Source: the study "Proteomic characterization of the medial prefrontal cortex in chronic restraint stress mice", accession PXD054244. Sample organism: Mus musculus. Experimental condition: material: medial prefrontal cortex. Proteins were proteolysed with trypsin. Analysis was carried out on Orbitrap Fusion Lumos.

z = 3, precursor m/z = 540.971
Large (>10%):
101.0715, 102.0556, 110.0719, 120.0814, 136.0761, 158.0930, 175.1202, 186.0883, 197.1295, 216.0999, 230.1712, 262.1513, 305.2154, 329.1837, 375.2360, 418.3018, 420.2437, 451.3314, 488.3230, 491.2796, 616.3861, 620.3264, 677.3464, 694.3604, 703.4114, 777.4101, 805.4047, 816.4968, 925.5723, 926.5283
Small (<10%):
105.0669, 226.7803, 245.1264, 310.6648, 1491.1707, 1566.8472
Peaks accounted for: 175.1202 y1 +R; 262.1513 y2 +S; 375.2360 y3 +L; 488.3230 y4 +L; 616.3861 y5 +Q; 703.4114 y6 +S; 816.4968 y7 +I; 420.2437 b1 +(+304.21)-D; 491.2796 b2 +A; 620.3264 b3 +E; 677.3464 b4 +G; 805.4047 b5 +Q; 158.0930 y1-NH3; 245.1264 y2-NH3; 777.4101 a5; 186.0883 int GQ; 216.0999 int SQ; 329.1837 int QIS; 101.0715 imm Q; 102.0556 imm E; 305.2154 intact tag
Interpretation: (+304.21)-DAEGQISQLLSR
Confidence: 0.99
Molecular formula: C62[13C]7H118N18[15N]2O24
Bonds covered: 11 of 11
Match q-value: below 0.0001
Protein match: Protein FAM81A (Fam81a, Q3UXZ6)
Position in protein: 174-185
Protein's organism: Mus musculus
Precursor neutral mass: 1619.891 Da